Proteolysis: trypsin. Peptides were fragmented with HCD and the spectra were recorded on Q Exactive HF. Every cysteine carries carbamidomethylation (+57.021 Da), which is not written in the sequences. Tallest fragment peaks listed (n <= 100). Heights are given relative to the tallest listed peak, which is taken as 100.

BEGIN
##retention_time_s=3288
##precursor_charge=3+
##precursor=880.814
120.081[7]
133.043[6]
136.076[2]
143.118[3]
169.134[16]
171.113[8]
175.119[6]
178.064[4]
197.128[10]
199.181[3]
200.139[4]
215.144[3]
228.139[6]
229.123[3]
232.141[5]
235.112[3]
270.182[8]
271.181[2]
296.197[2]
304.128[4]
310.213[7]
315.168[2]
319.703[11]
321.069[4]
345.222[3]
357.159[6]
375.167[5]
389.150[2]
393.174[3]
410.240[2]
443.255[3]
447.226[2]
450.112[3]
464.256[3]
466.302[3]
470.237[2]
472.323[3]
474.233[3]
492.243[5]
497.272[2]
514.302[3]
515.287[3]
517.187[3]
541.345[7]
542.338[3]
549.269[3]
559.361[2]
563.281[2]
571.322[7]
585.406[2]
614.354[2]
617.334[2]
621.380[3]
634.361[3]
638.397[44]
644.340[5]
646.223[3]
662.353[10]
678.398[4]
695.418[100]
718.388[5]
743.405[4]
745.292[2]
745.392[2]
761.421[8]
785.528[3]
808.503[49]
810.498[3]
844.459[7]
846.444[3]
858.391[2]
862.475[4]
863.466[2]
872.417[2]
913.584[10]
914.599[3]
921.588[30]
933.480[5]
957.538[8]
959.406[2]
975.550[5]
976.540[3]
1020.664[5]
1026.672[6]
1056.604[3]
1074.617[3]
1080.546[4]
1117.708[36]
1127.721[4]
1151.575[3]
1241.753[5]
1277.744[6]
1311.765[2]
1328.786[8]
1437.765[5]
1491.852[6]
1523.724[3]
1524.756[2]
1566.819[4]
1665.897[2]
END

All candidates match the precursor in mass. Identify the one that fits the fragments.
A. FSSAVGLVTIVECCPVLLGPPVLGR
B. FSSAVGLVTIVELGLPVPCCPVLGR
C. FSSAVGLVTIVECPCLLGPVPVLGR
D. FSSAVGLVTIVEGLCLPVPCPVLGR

A fits best. Matches among the b and y ions: 26 for A, 16 for B, 18 for C and 16 for D.

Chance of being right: 99%
Peaks accounted for: 120.081 [F immonium]; 133.043 [C(cam) immonium]; 143.118 [internal AV-CO]; 169.134 [internal PV-CO]; 171.113 [internal AV]; 175.119 [y1]; 197.128 [internal PV]; 232.141 [y2]; 270.182 [internal VGL]; 271.181 [y5++]; 304.128 [b3-H2O]; 310.213 [internal PVL]; 315.168 [internal SAVG]; 319.703 [y6++]; 321.069 [internal CC]; 345.222 [y3]; 357.159 [internal CPV]; 375.167 [b4-H2O]; 389.150 [internal VEC]; 393.174 [b4]; 450.112 [internal ECC]; 474.233 [b5-H2O]; 492.243 [b5]; 517.187 [internal CCPV]; 541.345 [y5]; 549.269 [b6]; 559.361 [y11++]; 621.380 [y6-NH3]; 638.397 [y6]; 644.340 [b7-H2O]; 662.353 [b7]; 678.398 [y7-NH3]; 695.418 [y7]; 743.405 [b8-H2O]; 761.421 [b8]; 808.503 [y8]; 844.459 [b9-H2O]; 862.475 [b9]; 921.588 [y9]; 957.538 [b10-H2O]; 975.550 [b10]; 1020.664 [y10]; 1056.604 [b11-H2O]; 1074.617 [b11]; 1117.708 [y11]; 1277.744 [y12]; 1437.765 [y13]; 1523.724 [b14]; 1566.819 [y14]; 1665.897 [y15]